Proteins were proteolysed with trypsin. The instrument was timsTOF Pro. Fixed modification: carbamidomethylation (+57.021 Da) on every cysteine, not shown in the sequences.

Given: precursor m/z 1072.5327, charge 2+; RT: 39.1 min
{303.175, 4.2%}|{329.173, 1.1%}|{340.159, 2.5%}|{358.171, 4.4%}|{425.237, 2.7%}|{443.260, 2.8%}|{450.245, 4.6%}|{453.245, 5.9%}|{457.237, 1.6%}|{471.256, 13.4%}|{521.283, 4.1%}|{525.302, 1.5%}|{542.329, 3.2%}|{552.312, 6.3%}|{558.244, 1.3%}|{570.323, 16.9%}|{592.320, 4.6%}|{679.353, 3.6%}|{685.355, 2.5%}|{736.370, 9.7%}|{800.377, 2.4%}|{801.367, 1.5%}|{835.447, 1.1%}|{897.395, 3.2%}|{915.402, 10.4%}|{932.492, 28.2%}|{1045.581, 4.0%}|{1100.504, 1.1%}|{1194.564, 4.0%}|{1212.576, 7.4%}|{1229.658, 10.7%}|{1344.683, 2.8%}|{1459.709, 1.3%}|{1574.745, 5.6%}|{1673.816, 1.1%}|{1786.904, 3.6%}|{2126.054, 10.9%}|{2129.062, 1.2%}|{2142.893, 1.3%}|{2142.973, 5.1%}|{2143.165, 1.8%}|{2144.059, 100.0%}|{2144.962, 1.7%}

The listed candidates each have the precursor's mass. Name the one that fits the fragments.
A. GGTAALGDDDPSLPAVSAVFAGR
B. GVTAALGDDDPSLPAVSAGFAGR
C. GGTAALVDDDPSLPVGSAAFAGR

Candidate C: GGTAALVDDDPSLPVGSAAFAGR. b and y ions that find a matching peak: 6 for A, 14 for B and 22 for C.

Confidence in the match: 99%
Labelled peaks: 303.175 [y3], 340.159 [b5-H2O], 358.171 [b5], 443.260 [a6], 450.245 [y4], 453.245 [b6-H2O], 471.256 [b6], 521.283 [y5], 542.329 [a7], 552.312 [b7-H2O], 570.323 [b7], 592.320 [y6], 679.353 [y7], 685.355 [b8], 736.370 [y8], 800.377 [b9], 835.447 [y9], 897.395 [b10-H2O], 915.402 [b10], 932.492 [y10], 1045.581 [y11], 1194.564 [b13-H2O], 1212.576 [b13], 1229.658 [y13], 1344.683 [y14], 1459.709 [y15], 1574.745 [y16], 1673.816 [y17], 1786.904 [y18], 2144.059 [precursor]